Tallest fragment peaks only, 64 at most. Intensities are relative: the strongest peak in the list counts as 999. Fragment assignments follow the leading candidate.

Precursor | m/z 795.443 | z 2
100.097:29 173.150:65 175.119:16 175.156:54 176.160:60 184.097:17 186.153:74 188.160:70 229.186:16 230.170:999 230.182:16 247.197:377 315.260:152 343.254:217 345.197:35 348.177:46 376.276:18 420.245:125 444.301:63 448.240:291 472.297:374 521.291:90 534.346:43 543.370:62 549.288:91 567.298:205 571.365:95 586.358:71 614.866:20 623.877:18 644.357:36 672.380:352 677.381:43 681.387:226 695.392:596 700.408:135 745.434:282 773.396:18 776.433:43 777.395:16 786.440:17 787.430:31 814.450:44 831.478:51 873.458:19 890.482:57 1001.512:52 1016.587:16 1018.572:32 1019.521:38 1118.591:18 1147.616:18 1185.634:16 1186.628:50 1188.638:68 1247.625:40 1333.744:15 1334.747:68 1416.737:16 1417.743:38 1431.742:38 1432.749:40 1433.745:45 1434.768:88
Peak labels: y1 +K(tmt) at 376.276 | y4 +K(succ)GD at 776.433 | y5 +N at 890.482 | y6 +E at 1019.521 | y7 +V at 1118.591 | y8 +E at 1247.625 | b1 +(tmt)-L at 343.254 | b2 +E at 472.297 | b3 +V at 571.365 | b4 +E at 700.408 | b5 +N at 814.450 | y5-NH3 at 873.458 | y6-H2O at 1001.512 | a1 at 315.260 | a2 at 444.301 | a3 at 543.370 | precursor-H2O^2 at 786.440 | cleaved tag at 230.170
Top hit: (tmt)-LEVENK(succ)GDK(tmt) (high, 85%)
Modifications: a TMT 6/10/11-plex tag on the N-terminus, succinylation on K6 and a TMT 6/10/11-plex tag on K9 | Formula: C63[13C]8H118N14[15N]2O24 | Monoisotopic mass: 1588.8714 Da | Share of listed intensity explained: 38% | Backbone bonds with an ion: 6 of 8 | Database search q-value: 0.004 | Source protein: Myomesin-1 (Myom1, Q62234) | Residues: 1166-1174 | Taxon: Mus musculus | Order not shown by the fragments: K6-D8

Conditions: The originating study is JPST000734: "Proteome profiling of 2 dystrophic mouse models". Organism: Mus musculus. Experimental condition: strain: C57BL/6 background; material: tibialis anterior muscle; health: mixed: healthy and Duchenne muscular dystrophy models; time: 16 weeks of age; multiplexed genotypes: wild type, mdx, mdx52 (3 mice each); fraction: IEF fraction 20. Digestion was done with trypsin. Spectra were acquired by HCD fragmentation; the instrument was Q Exactive.